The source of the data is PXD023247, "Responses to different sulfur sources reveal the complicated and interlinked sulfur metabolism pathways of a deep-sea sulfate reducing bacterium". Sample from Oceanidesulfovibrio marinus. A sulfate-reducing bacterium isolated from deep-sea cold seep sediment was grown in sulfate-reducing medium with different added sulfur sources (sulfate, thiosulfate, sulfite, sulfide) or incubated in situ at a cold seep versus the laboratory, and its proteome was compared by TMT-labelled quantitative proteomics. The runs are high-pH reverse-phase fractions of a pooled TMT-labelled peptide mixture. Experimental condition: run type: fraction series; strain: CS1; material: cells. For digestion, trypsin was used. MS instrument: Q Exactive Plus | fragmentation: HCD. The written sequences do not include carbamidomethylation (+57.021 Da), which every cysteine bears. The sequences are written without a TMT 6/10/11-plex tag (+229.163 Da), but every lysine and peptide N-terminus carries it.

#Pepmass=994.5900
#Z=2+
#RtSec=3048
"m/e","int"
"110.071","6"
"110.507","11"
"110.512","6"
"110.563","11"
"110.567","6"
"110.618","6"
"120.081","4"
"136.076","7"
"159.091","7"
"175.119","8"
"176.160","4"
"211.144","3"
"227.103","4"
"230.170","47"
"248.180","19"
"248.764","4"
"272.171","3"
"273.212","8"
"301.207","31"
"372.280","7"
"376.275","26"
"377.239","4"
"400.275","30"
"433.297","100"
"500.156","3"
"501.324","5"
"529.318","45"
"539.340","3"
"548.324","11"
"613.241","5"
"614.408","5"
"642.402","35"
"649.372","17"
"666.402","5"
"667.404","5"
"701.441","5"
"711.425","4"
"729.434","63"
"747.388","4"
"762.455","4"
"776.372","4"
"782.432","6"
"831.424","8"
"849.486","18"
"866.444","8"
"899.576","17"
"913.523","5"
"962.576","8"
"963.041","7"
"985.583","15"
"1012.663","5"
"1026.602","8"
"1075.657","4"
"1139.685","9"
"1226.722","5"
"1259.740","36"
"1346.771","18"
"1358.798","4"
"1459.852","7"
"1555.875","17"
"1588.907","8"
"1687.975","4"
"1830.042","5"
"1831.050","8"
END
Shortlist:
  AVELSPSIISITDGK (firm, 99%)
Modifications: only the fixed ones
Elemental formula: C83[13C]8H156N18[15N]2O28
Monoisotopic mass: 1987.1607 Da
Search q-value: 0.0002
Source protein: protein-glutamate O-methyltransferase (E8L03_04350, A0ABX6ND97)
Neutral mass: 1987.165 Da
Order not fixed by the main ion series: P6-S7
Fragment matches:
y1	376.275
y2	433.297
y3	548.324
y4	649.372
y5	762.455
y6	849.486
y7	962.576
y8	1075.657
y10	1259.740
y11	1346.771
y12	1459.852
y13	1588.907
y14	1687.975
b1	301.207
b2	400.275
b3	529.318
b4	642.402
b5	729.434
b7	913.523
b8	1026.602
b9	1139.685
b10	1226.722
b13	1555.875
b5-18	711.425
a1	273.212
a2	372.280
a3	501.324
a4	614.408
a5	701.441
precursor-18(2+)	985.583
whole tag	230.170